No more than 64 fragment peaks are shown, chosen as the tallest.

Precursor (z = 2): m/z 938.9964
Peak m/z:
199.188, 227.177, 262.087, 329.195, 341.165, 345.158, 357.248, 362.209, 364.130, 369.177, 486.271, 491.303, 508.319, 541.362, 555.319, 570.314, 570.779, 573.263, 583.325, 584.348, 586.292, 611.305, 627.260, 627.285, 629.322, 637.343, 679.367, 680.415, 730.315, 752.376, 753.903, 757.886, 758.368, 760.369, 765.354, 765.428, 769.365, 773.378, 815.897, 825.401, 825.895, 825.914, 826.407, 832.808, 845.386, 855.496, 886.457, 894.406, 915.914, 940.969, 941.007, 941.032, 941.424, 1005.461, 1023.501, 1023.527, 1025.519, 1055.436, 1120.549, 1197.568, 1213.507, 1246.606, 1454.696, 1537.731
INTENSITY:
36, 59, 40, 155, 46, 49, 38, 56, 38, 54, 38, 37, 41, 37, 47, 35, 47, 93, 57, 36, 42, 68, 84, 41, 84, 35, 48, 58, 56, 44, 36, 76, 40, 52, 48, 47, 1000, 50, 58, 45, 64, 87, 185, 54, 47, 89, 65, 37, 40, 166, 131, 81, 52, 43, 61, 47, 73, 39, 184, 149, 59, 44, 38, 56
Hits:
1. LLLPGWC[Propionamide]HLTVEDGPR	0.99
Mods: propionamide on C7
Mass error: +6.2 ppm
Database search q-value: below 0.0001
Source protein: Neurochondrin (NCDN, Q9UBB6)
Residues: 463-478
Organism: Homo sapiens
Precursor neutral mass: 1875.978 Da
Fragment assignments:
* 769.365 = y13^2
* 329.195 = y3
* 1197.568 = y10
* 573.263 = y5
* 825.914 = y14^2
* 886.457 = y8
* 227.177 = b2
* 680.415 = b6
* 1537.731 = y13
* 760.369 = y13-18^2
* 773.378 = y7
* 765.354 = int. PGWC[Propionamide]HL
* 1023.527 = y9

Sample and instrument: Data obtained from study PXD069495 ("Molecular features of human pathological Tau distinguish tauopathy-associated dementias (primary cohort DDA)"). Sample origin: Homo sapiens. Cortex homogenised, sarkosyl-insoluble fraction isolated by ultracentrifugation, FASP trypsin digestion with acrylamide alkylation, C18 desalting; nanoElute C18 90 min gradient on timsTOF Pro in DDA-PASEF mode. The sample: material: cerebral cortex; clinical group: chronic traumatic encephalopathy; extract: sarkosyl-insoluble fraction. The digest was prepared with trypsin. Note that the instrument was timsTOF Pro.